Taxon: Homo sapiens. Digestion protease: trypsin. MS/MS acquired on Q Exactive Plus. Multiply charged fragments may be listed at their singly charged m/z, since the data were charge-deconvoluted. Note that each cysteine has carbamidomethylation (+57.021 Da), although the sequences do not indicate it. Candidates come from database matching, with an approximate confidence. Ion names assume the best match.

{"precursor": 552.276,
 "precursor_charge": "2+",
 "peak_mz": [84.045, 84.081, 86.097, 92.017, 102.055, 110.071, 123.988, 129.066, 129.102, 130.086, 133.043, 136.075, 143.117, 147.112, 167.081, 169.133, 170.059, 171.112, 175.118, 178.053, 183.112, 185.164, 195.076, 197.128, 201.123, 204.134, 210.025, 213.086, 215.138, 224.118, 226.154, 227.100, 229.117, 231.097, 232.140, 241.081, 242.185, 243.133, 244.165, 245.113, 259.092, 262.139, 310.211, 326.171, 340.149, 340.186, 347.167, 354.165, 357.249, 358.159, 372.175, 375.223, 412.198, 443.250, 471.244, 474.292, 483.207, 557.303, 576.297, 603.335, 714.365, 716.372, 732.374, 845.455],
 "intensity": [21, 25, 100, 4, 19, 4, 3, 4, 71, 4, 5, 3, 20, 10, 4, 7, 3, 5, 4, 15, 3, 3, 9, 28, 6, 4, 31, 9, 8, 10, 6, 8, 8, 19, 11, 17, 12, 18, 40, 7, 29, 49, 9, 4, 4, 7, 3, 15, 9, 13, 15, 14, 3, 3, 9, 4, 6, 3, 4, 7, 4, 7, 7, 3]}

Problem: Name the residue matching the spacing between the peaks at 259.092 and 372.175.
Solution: The peaks are 113.083 apart, matching leucine or isoleucine (L/I) with residue mass 113.084.

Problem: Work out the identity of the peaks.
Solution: y2 +KD at 262.139; y3 +I at 375.223; y4 +V at 474.292; y5 +E at 603.335; y6 +E at 732.374; y7 +L at 845.455; b2 +EE at 259.092; b3 +L at 372.175; y2-NH3 at 245.113; y6-H2O at 714.365; b2-H2O at 241.081; b3-H2O at 354.165; b4-H2O at 483.207; a1 at 102.055; a2 at 231.097; internal-EEV-H2O at 340.149; internal-EEV at 358.159; internal-LEEV at 471.244; Imm-E-H2O at 84.045; Imm-K-NH3 at 84.081; Imm-L/I at 86.097

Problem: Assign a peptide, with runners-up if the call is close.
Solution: {"EELEEVIKD": "secure, 99%"}

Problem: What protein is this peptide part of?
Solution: Proteasome subunit alpha type-5 (PSMA5, P28066), residues 232 to 240.

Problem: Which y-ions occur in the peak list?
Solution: y2, y3, y4, y5, y6 and y7.